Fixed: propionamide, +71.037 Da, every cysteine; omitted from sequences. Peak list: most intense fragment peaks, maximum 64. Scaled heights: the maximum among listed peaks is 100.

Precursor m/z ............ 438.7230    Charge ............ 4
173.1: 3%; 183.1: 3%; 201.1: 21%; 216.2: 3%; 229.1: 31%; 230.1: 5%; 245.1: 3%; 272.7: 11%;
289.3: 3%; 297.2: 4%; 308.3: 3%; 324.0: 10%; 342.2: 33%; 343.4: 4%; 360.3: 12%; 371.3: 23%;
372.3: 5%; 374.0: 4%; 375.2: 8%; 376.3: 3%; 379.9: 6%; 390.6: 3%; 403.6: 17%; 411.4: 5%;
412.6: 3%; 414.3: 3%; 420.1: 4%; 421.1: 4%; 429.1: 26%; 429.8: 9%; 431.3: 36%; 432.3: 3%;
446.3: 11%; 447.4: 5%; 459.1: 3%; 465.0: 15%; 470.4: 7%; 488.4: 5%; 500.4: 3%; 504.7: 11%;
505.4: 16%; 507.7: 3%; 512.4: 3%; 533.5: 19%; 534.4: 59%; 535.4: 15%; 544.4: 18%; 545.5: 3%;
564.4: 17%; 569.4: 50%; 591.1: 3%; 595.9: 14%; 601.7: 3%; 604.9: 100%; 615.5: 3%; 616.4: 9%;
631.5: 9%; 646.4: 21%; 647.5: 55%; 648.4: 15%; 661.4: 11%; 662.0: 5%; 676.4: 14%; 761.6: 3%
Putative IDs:
- HHNVEYLDEAIAAAAK	99%
Formula: C77H118N22O25
Precursor mass error: -0.5 ppm
Backbone bonds with an ion: 7 of 15
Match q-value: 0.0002
Observed mass: 1750.863 Da
Marked peaks:
289.3 y3
360.3 y4
431.3 y5
544.4 y6
272.7 y6^2
615.5 y7
488.4 b4
504.7 b8^2
569.4 b9^2
604.9 b10^2
661.4 b11^2
465.0 b12^3
201.1 y2-NH3
342.2 y4-H2O
371.3 b3-H2O
595.9 b10-H2O^2
372.3 b3-H2O iso1
432.3 y5 iso1
545.5 y6 iso1

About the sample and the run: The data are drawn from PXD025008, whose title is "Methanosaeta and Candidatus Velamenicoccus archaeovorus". The proteins were cleaved with trypsin. Spectra from LTQ Orbitrap Velos, fragmentation method CID. Fragment tolerance: 0.5 m/z.